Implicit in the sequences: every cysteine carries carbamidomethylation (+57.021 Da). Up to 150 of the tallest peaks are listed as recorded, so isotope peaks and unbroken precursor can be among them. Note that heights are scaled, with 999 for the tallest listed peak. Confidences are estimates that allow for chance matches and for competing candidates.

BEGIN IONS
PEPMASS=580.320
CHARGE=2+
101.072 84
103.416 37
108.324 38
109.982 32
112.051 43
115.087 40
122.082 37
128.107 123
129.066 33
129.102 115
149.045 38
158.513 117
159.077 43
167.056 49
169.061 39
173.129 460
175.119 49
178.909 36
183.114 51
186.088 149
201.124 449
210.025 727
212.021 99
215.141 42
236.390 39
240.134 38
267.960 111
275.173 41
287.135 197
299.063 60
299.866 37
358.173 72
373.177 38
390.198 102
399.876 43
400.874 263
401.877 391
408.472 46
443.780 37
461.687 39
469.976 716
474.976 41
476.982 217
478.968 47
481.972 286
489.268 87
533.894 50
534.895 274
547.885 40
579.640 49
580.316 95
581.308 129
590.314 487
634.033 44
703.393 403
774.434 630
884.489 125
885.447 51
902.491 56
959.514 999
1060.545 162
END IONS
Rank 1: VTGQALTVNEK [almost certain, 99%]
Modified residues: none | Chemical formula: C49H86N14O18 | Calculated monoisotopic mass: 1158.6245 Da | Bond coverage: 9 of 10 | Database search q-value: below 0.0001 | Organism: Escherichia coli | Precursor neutral mass: 1158.625 Da | Residues the ladder does not order: E10-K11
Assignments: y9 = 959.514, y7 = 774.434, y5 = 590.314, a2 = 173.129, b2 = 201.124, y6 = 703.393, TGQ internal = 287.135, y10 = 1060.545, GQ internal = 186.088, b9 = 884.489, y1-H2O = 129.102, y3 = 390.198, prec²⁺ = 580.316, y4 = 489.268, Q immonium = 101.072, TGQA internal = 358.173, y8 = 902.491, b2-H2O = 183.114, TG internal = 159.077, b3-H2O = 240.134, y3-NH3 = 373.177

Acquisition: The sample was sourced from Escherichia coli. Protein cleavage by trypsin. Data acquired on Q Exactive Plus. Fragments with a clear isotope pattern were recalculated as singly charged ions.